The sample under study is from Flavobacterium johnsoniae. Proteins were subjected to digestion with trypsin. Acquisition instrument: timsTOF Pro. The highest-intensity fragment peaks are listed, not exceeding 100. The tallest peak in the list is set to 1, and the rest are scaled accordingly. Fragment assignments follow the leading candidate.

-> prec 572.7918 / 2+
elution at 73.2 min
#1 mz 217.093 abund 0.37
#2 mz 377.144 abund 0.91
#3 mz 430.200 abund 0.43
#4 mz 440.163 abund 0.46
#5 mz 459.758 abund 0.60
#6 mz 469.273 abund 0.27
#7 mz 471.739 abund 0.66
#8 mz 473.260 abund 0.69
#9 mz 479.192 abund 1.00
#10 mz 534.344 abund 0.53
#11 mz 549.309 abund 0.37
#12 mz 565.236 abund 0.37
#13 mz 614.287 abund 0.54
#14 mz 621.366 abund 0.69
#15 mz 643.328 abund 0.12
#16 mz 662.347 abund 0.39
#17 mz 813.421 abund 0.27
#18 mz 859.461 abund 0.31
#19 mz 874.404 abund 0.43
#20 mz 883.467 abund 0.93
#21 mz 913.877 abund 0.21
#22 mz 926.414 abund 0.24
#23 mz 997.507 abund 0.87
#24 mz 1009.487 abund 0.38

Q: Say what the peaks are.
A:
534.344	y4
621.366	y5
883.467	y7
997.507	y8
377.144	b3

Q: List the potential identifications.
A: FNDFSVFIR (0.99)

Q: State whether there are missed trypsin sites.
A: There are none.

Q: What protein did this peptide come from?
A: Acyltransferase 3 domain-containing protein (Fjoh_1350, A5FK91), residues 81 to 89.

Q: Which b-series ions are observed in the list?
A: b3.